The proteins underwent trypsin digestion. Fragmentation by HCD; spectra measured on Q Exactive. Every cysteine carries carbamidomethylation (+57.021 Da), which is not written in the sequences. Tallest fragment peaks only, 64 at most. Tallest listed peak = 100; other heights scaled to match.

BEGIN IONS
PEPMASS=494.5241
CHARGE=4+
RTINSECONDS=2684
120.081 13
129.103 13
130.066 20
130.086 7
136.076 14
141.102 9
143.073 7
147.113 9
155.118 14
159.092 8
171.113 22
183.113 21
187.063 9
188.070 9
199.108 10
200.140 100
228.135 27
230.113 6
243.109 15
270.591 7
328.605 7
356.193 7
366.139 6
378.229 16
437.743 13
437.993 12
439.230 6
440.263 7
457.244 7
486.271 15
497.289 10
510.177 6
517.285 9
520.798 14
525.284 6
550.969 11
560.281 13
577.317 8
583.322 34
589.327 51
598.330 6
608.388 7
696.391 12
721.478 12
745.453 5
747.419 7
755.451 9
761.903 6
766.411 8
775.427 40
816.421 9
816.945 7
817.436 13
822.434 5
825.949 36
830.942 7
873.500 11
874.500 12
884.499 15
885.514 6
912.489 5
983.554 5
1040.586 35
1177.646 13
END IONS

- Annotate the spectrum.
  y1-H2O: 129.10
y1-NH3: 130.09
y1: 147.11
int PT-CO: 171.11
int PT: 199.11
a2: 200.14
b2: 228.14
int GGGA: 243.11
y8 2+: 378.23
y18 4+: 437.74
y18 4+ isotope: 437.99
y6: 486.27
y16 3+: 517.29
y11 2+: 520.80
y17 3+: 550.97
y18 3+: 583.32
y12 2+: 589.33
y14 2+: 696.39
y8: 755.45
y16-H2O 2+: 766.41
y16 2+: 775.43
y17-H2O 2+: 816.95
y17-NH3 2+: 817.44
y17 2+: 825.95
y9: 884.50
y10: 983.55
y11: 1040.59
y12: 1177.65

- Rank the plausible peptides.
  NIPTGTTIHGVELRPGGGAK
Est. probability: 0.99
Likely interfering peptide: LVRPAAIYTGPAPR [z=3] - y4 440.26, y6 598.33, b6 608.39, b7 721.48